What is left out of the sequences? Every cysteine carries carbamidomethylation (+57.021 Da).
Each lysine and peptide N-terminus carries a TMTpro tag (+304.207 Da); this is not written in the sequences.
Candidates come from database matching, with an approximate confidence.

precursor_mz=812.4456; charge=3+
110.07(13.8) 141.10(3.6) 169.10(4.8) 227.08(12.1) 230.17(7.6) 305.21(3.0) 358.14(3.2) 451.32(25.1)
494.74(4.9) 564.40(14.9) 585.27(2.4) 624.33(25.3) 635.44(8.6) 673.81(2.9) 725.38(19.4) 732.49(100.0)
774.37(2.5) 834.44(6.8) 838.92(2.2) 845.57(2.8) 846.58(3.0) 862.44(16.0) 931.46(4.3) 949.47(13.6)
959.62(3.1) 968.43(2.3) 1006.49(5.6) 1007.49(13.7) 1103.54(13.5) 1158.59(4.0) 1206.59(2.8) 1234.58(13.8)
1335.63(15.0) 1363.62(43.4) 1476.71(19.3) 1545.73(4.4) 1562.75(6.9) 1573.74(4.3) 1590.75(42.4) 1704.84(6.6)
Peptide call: GFDTHSGPMELNIPAIK
Est. probability: 99%
PTMs: only the fixed ones
Molecular formula: C97[13C]14H177N23[15N]4O31S
Monoisotopic mass: 2434.3176 Da
Neutral mass: 2434.315 Da
Order taken from the database: G1-D3
Annotated peaks: y1 = 451.32 | y2 = 564.40 | y3 = 635.44 | y4 = 732.49 | y5 = 845.57 | y6 = 959.62 | b3 = 624.33 | b4 = 725.38 | b5 = 862.44 | b6 = 949.47 | b7 = 1006.49 | b8 = 1103.54 | b9 = 1234.58 | b10 = 1363.62 | b11 = 1476.71 | b12 = 1590.75 | b6-H2O = 931.46 | b7-H2O++ = 494.74 | b12-NH3 = 1573.74 | a5 = 834.44 | a9 = 1206.59 | a10 = 1335.63 | a12 = 1562.75 | internal PA-CO = 141.10 | internal PA = 169.10 | internal PME = 358.14 | internal PMELN = 585.27 | immonium H = 110.07 | whole tag = 305.21

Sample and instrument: Proteolysis: trypsin. Spectra were acquired on Orbitrap Exploris 480. Fragment peaks have been charge-reduced to 1+ wherever their charge could be determined.